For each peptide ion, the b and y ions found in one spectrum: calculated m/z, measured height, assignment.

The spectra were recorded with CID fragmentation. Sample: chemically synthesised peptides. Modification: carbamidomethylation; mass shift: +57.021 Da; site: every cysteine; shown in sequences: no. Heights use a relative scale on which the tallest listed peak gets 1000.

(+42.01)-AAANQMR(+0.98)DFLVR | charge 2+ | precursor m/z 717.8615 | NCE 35
256.129 [60] (b3)
274.187 [310] (y2)
370.172 [210] (b4)
387.271 [240] (y3)
498.231 [360] (b5)
524.729 [50] (b9++)
533.279 [100] (y8++)
534.340 [210] (y4)
581.271 [150] (b10++)
590.301 [250] (y9++)
625.819 [80] (y10++)
629.271 [500] (b6)
649.367 [490] (y5)
661.338 [330] (y11++)
786.356 [90] (b7)
806.452 [380] (y6)
901.383 [220] (b8)
937.492 [180] (y7)
1048.452 [270] (b9)
1065.551 [1000] (y8)
1161.536 [440] (b10)
1179.594 [210] (y9)
1260.604 [710] (b11)

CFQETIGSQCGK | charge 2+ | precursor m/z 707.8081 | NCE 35
308.106 [100] (b2)
364.165 [120] (y3)
375.184 [10] (y7++)
425.708 [10] (y8++)
436.165 [150] (b3)
490.229 [40] (y9++)
492.223 [90] (y4)
554.259 [40] (y10++)
565.208 [140] (b4)
579.255 [260] (y5)
627.793 [30] (y11++)
636.277 [1000] (y6)
666.255 [140] (b5)
749.361 [350] (y7)
779.339 [140] (b6)
836.361 [90] (b7)
850.409 [350] (y8)
923.393 [40] (b8)
979.451 [280] (y9)
1051.451 [50] (b9)
1107.510 [230] (y10)
1211.482 [50] (b10)
1268.503 [50] (b11)

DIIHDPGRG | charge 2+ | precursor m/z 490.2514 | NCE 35
229.118 [120] (b2)
251.124 [50] (y5++)
319.654 [440] (y6++)
342.202 [30] (b3)
376.196 [410] (y7++)
386.215 [1000] (y4)
432.738 [90] (y8++)
452.735 [40] (b8++)
479.261 [120] (b4)
501.242 [160] (y5)
594.288 [500] (b5)
638.300 [280] (y6)
751.385 [60] (y7)

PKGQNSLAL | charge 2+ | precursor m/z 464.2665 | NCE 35
132.102 [38] (y1)
203.139 [513] (y2)
226.155 [128] (b2)
283.176 [26] (b3)
316.223 [64] (y3)
363.201 [64] (b7++)
398.719 [551] (b8++)
403.255 [51] (y4)
411.235 [128] (b4)
517.298 [38] (y5)
525.278 [154] (b5)
612.310 [128] (b6)
702.378 [90] (y7)
725.394 [1000] (b7)
796.431 [577] (b8)
830.473 [26] (y8)

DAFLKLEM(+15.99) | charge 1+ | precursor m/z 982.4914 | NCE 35
334.140 [210] (b3)
408.180 [20] (y3)
447.224 [280] (b4)
536.275 [190] (y4)
575.319 [110] (b5)
649.359 [130] (y5)
688.403 [690] (b6)
796.427 [160] (y6)
817.445 [1000] (b7)
867.464 [260] (y7)

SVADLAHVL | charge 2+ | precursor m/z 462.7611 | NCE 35
187.108 [290] (b2)
231.170 [20] (y2)
258.145 [50] (b3)
368.229 [80] (y3)
369.711 [50] (y7++)
373.172 [40] (b4)
397.214 [90] (b8++)
419.245 [20] (y8++)
439.266 [220] (y4)
486.256 [80] (b5)
552.350 [70] (y5)
557.293 [40] (b6)
667.377 [150] (y6)
694.352 [40] (b7)
738.414 [1000] (y7)
793.420 [90] (b8)

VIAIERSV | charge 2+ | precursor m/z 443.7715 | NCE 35
205.118 [20] (y2)
213.160 [360] (b2)
284.197 [130] (b3)
337.695 [30] (y6++)
361.219 [30] (y3)
385.232 [30] (b7++)
397.281 [110] (b4)
490.262 [170] (y4)
526.324 [20] (b5)
603.346 [170] (y5)
674.383 [1000] (y6)
682.425 [30] (b6)
769.457 [20] (b7)

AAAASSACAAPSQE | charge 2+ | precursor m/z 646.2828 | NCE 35
285.156 [20] (b4)
459.220 [30] (b6)
460.204 [1000] (y4)
530.257 [80] (b7)
531.241 [270] (y5)
602.278 [80] (y6)
690.288 [50] (b8)
761.325 [190] (b9)
762.309 [180] (y7)
832.362 [880] (b10)
833.346 [340] (y8)
920.378 [20] (y9)
1007.410 [30] (y10)
1016.447 [20] (b12)
1078.447 [30] (y11)
1144.505 [30] (b13)

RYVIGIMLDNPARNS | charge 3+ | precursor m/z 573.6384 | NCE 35
220.093 [53] (y2)
272.646 [67] (y5++)
329.667 [53] (y6++)
351.719 [40] (b6++)
376.194 [93] (y3)
387.180 [40] (y7++)
417.239 [173] (b7++)
419.240 [40] (b3)
443.723 [93] (y8++)
447.231 [53] (y4)
473.781 [467] (b8++)
509.243 [93] (y9++)
531.294 [280] (b9++)
532.324 [133] (b4)
544.284 [293] (y5)
565.785 [40] (y10++)
588.316 [307] (b10++)
589.346 [107] (b5)
594.296 [13] (y11++)
636.842 [67] (b11++)
650.838 [27] (y12++)
658.327 [133] (y6)
672.361 [120] (b12++)
702.430 [413] (b6)
750.411 [1000] (b13++)
773.354 [187] (y7)
807.433 [347] (b14++)
833.470 [387] (b7)
886.438 [67] (y8)
946.554 [67] (b8)
1017.478 [40] (y9)
1061.581 [53] (b9)
1175.624 [27] (b10)

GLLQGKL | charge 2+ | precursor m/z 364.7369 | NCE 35
132.102 [230] (y1)
171.113 [360] (b2)
260.197 [20] (y2)
279.684 [840] (y5++)
284.197 [340] (b3)
299.190 [140] (b6++)
317.218 [410] (y3)
336.226 [40] (y6++)
412.255 [180] (b4)
445.277 [600] (y4)
469.277 [50] (b5)
558.361 [1000] (y5)
597.372 [630] (b6)

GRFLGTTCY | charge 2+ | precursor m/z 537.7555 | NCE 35
182.081 [350] (y1)
214.130 [60] (b2)
342.112 [910] (y2)
361.198 [100] (b3)
367.203 [60] (b7++)
443.159 [510] (y3)
447.219 [730] (b8++)
474.282 [860] (b4)
509.245 [60] (y8++)
531.304 [190] (b5)
544.207 [20] (y4)
601.229 [500] (y5)
632.352 [640] (b6)
714.313 [100] (y6)
733.399 [1000] (b7)
861.381 [80] (y7)
893.430 [970] (b8)

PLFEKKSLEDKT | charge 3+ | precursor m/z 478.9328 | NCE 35
211.144 [151] (b2)
248.160 [57] (y2)
303.161 [19] (y5++)
346.677 [76] (y6++)
358.213 [57] (b3)
363.187 [113] (y3)
372.226 [151] (b6++)
410.724 [472] (y7++)
415.742 [132] (b7++)
472.284 [1000] (b8++)
487.255 [76] (b4)
492.230 [57] (y4)
536.805 [57] (b9++)
539.293 [76] (y9++)
594.319 [245] (b10++)
605.314 [132] (y5)
612.827 [830] (y10++)
615.350 [94] (b5)
658.366 [1000] (b11++)
669.369 [283] (y11++)
692.346 [76] (y6)
743.445 [19] (b6)
820.441 [94] (y7)
948.536 [38] (y8)

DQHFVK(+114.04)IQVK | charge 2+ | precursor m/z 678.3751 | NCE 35
244.093 [20] (b2)
246.181 [50] (y2)
374.240 [100] (y3)
381.152 [270] (b3)
435.217 [10] (b6++)
487.324 [220] (y4)
488.303 [90] (y7++)
491.759 [20] (b7++)
528.220 [260] (b4)
555.788 [30] (b8++)
556.832 [1000] (y8++)
605.322 [130] (b9++)
620.862 [560] (y9++)
627.289 [300] (b5)
729.462 [400] (y5)
828.530 [550] (y6)
869.426 [130] (b6)
975.599 [540] (y7)
982.510 [130] (b7)
1110.569 [80] (b8)
1112.657 [110] (y8)
1209.637 [110] (b9)